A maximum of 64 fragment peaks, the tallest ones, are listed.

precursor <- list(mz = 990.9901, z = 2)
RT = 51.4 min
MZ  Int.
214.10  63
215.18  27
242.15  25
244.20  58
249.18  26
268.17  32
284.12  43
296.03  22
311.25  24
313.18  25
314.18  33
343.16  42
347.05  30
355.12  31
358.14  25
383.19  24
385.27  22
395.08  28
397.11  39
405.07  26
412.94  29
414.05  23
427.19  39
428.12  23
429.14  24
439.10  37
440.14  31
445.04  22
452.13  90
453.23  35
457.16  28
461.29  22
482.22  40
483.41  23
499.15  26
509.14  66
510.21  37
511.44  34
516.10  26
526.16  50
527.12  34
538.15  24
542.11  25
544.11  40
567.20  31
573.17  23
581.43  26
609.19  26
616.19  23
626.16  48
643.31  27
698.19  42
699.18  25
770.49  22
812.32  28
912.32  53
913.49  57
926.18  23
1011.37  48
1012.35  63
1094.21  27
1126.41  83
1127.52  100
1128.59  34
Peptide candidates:
  VNENSVIVDVTIMDNYR (confident, 99%)
Explained intensity: 35%
Bonds covered: 11 of 16
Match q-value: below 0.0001
Protein: Uncharacterized protein YkvS (ykvS, O31684)
Position in protein: 23-39
Observed mass: 1979.966 Da
Assigned peaks: b(2) (214.10), b(3) (343.16), a(4) (429.14), b(4)-H2O (439.10), y(3) (452.13), y(3) 13C (453.23), b(4) (457.16), a(5) (516.10), b(5)-H2O (526.16), b(5) (544.11), y(4) (567.20), b(6)-NH3 (626.16), b(6) (643.31), y(5) (698.19), y(5) 13C (699.18), y(7) (912.32), y(8) (1011.37), y(9) (1126.41)

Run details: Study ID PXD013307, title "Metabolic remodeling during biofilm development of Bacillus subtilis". Sample source (organism): Bacillus subtilis subsp. subtilis NCIB 3610 = ATCC 6051 = DSM 10. The sample: strain: NCIB 3610; material: pellicle biofilm cells; time: 32 h. The enzyme used for digestion was trypsin. Tandem mass spectra were obtained by HCD. Fragment masses are of low resolution, good to about 0.5 m/z.